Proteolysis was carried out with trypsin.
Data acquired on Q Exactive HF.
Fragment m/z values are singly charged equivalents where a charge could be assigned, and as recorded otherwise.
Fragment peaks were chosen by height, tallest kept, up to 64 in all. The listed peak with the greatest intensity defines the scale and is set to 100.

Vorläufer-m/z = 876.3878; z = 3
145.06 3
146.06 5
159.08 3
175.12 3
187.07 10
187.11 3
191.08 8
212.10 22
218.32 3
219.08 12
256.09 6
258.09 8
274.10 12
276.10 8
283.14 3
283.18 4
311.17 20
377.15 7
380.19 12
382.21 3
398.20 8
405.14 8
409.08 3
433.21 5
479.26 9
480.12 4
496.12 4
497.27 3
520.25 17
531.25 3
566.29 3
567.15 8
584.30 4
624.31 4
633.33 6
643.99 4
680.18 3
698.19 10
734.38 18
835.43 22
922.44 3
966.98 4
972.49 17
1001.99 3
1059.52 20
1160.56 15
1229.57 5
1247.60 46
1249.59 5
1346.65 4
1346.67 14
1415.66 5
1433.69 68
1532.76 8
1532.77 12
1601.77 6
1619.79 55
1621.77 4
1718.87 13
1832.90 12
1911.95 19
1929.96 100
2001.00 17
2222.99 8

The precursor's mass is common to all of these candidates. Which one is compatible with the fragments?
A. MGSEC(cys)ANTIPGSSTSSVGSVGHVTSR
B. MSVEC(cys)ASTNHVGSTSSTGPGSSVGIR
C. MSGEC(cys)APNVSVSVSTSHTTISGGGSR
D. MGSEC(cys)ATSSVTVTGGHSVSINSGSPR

C; MSGEC(cys)APNVSVSVSTSHTTISGGGSR.

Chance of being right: 90%
Peaks accounted for:
- 175.12: y1
- 433.21: y5
- 520.25: y6
- 633.33: y7
- 734.38: y8
- 835.43: y9
- 972.49: y10
- 1059.52: y11
- 1160.56: y12
- 1247.60: y13
- 624.31: y13^2
- 1346.67: y14
- 1433.69: y15
- 1532.77: y16
- 1619.79: y17
- 1718.87: y18
- 1832.90: y19
- 1929.96: y20
- 2001.00: y21
- 2222.99: y22
- 219.08: b2
- 276.10: b3
- 405.14: b4
- 698.19: b6
- 1601.77: y17-H2O
- 1911.95: y20-H2O
- 258.09: b3-H2O
- 680.18: b6-H2O
- 191.08: a2
- 377.15: a4
- 145.06: int SG
- 159.08: int GE-CO
- 187.07: int GE
- 187.11: int VS
- 212.10: int PN
- 256.09: int SGE-H2O
- 274.10: int SGE
- 283.14: int APN
- 311.17: int PNV
- 382.21: int APNV
- 398.20: int PNVS
- 409.08: int GEC(cys)
- 480.12: int GEC(cys)A
- 496.12: int SGEC(cys)
- 584.30: int PNVSVS